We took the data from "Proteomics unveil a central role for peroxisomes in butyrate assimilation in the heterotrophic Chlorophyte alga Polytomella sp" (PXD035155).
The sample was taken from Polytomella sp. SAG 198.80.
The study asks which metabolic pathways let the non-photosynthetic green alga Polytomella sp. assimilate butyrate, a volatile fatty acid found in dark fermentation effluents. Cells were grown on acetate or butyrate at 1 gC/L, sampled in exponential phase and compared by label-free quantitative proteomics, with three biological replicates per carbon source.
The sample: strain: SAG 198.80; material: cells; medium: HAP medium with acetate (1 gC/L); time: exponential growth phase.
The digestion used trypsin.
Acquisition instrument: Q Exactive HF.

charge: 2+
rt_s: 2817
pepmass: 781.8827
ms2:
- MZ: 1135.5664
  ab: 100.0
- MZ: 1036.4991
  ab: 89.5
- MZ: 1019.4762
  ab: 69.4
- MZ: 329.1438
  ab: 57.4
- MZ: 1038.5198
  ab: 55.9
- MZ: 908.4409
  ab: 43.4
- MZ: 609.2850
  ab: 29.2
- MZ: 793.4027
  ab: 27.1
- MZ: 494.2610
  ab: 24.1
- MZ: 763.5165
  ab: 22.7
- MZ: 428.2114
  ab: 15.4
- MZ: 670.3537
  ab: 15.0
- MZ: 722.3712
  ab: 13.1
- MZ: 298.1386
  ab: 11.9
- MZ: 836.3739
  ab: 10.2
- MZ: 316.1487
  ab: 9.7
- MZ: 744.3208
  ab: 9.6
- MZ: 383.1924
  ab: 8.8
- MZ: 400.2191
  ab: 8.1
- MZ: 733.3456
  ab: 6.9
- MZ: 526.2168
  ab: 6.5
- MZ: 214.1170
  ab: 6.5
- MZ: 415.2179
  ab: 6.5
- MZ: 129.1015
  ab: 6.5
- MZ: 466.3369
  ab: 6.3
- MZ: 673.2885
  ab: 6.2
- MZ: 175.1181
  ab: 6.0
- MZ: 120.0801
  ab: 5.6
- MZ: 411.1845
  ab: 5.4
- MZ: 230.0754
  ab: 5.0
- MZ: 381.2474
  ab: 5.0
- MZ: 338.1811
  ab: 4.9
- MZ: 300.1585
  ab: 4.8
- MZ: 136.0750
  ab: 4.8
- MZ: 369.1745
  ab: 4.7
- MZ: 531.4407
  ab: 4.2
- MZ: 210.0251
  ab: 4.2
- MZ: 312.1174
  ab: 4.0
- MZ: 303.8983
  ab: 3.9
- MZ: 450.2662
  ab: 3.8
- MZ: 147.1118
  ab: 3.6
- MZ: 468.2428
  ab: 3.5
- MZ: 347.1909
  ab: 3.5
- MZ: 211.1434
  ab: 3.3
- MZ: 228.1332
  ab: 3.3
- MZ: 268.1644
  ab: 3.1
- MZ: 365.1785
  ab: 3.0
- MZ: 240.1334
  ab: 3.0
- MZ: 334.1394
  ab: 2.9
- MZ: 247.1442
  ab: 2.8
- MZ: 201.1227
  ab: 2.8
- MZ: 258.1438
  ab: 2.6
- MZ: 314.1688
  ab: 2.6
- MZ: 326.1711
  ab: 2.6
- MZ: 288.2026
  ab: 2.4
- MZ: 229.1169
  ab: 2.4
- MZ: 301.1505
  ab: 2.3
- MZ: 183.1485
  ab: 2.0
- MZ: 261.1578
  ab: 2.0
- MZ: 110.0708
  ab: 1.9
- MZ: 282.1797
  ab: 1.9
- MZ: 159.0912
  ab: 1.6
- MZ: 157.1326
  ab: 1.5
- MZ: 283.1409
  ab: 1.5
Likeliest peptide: VNDVVQDAIDFAEK (confidence 0.99)
Mods: none; Calculated monoisotopic mass: 1561.7624 Da; Precursor mass error: -7.4 ppm; Explained intensity: 67%; Cleavages seen: 11 of 13; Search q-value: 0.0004; Measured neutral mass: 1561.751 Da; Order not fixed by the main ion series: V1-N2, A12-E13
Fragment matches:
y1	147.1118
y3	347.1909
y4	494.2610
y5	609.2850
y6	722.3712
y7	793.4027
y8	908.4409
y9	1036.4991
y10	1135.5664
b2	214.1170
b3	329.1438
b4	428.2114
y1-H2O	129.1015
y2-H2O	258.1438
y9-NH3	1019.4762
b3-NH3	312.1174
b4-NH3	411.1845
a3	301.1505
a4	400.2191
internal-ID-CO	201.1227
internal-VQ	228.1332
internal-ID	229.1169
internal-ND	230.0754
internal-DVV	314.1688
internal-DFA	334.1394
F immonium	120.0801